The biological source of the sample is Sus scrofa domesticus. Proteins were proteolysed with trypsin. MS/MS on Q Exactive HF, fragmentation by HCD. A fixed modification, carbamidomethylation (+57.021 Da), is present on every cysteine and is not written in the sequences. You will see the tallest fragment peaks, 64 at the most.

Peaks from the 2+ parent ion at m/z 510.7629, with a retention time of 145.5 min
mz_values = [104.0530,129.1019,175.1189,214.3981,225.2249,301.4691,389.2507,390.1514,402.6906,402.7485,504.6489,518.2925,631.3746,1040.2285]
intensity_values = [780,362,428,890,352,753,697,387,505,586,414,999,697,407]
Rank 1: [Gln->pyro-Glu]-QFMLETLR 0.99
Matched intensity: 48%; Bonds covered: 4 of 7; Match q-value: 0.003
Ions assigned: 104.0530 Imm-M; 175.1189 y1; 389.2507 y3; 390.1514 b3; 518.2925 y4; 631.3746 y5